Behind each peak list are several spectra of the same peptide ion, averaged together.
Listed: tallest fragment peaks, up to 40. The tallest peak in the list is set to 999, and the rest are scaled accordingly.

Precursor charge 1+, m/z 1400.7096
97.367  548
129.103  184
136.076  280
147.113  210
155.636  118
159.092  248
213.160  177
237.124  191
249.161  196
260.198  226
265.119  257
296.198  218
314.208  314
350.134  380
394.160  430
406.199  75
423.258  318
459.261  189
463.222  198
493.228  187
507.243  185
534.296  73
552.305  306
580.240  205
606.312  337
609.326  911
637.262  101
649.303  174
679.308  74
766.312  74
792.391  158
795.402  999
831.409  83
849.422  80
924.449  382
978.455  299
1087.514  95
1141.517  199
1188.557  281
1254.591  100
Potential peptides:
- IVTYEWGEYLK | almost certain
Protein: Dipeptide-binding protein (dppA, P23847)
Location: 409-419
Fragment matches:
97.367  548 [?]
129.103  184 [y1-H2O]
136.076  280 [Imm-Y]
147.113  210 [y1]
155.636  118 [?]
159.092  248 [Imm-W]
213.160  177 [b2]
237.124  191 [internal TY-CO]
249.161  196 [?]
260.198  226 [y2]
265.119  257 [internal TY]
296.198  218 [?]
314.208  314 [b3]
350.134  380 [internal GEY]
394.160  430 [internal TYE]
406.199  75 [internal EYL]
423.258  318 [y3]
459.261  189 [?]
463.222  198 [internal GEYL]
493.228  187 [internal VTYE]
507.243  185 [?]
534.296  73 [y4-H2O]
552.305  306 [y4]
580.240  205 [internal TYEW]
606.312  337 [b5]
609.326  911 [y5]
637.262  101 [?]
649.303  174 [?]
679.308  74 [?]
766.312  74 [?]
792.391  158 [b6]
795.402  999 [y6]
831.409  83 [b7-H2O]
849.422  80 [b7]
924.449  382 [y7]
978.455  299 [b8]
1087.514  95 [y8]
1141.517  199 [b9]
1188.557  281 [y9]
1254.591  100 [b10]

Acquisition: The sample was sourced from Escherichia coli. The experiment used HCD for fragmentation.